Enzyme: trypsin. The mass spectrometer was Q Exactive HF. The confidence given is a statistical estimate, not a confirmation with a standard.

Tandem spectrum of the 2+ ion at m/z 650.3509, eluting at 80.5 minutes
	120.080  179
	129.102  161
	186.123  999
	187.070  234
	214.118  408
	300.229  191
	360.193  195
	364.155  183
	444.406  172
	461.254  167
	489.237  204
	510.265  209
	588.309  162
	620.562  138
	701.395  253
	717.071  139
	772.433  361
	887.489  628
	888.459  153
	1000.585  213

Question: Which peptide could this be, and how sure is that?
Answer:
* EGLLDALVEAGGR, 0.99

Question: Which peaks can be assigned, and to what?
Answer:
b2 187.070
y4 360.193
y5 489.237
b5-H2O 510.265
y6 588.309
y7 701.395
y8 772.433

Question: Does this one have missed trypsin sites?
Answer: No.

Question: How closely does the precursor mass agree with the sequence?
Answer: Theoretical m/z = 650.3488, thus error = +3.2 ppm.